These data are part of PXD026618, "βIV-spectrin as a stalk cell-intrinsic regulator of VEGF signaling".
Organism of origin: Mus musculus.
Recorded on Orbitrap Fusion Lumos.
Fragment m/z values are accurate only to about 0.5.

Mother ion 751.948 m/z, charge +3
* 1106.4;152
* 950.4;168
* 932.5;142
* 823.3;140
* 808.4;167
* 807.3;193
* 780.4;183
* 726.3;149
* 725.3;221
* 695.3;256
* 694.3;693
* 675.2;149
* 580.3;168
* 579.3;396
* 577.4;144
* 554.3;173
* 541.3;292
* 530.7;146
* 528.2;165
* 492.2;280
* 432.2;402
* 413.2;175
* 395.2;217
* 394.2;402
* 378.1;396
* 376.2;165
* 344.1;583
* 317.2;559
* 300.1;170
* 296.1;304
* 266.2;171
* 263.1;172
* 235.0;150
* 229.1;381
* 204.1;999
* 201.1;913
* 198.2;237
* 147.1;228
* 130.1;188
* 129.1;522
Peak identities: y(1) +K at 147.1; y(2) +G at 204.1; y(3) +I at 317.2; y(4) +D at 432.2; y(5) +F at 579.3; y(6) +D at 694.3; y(7) +L at 807.3; y(12)^2 at 725.3; b(2) +KS(+79.97) at 296.1; b(4) +PV at 492.2; y(1)-18 at 129.1; y(10)-98 at 1106.4; b(2)-98 at 198.2; b(4)-98 at 394.2; b(5)-98 at 541.3; b(7)-98 at 823.3; b(11)-98^2 at 675.2; y(5) M+1 at 580.3; y(6) M+1 at 695.3
Candidate: KS(+79.97)PVFS(+79.97)DEDS(+79.97)DLDFDIGK
Match confidence: 99%
Calculated mass: 2252.8205 Da | Backbone bonds with an ion: 10 of 17 | From protein: U3 small nucleolar ribonucleoprotein protein MPP10 (Mphosph10, Q810V0) | Location: 163-180 | Protein's organism: Mus musculus | Neutral mass: 2252.822 Da | Residues whose order the peaks leave open: K1-S2, P3-V4, F5-S6, D7-D11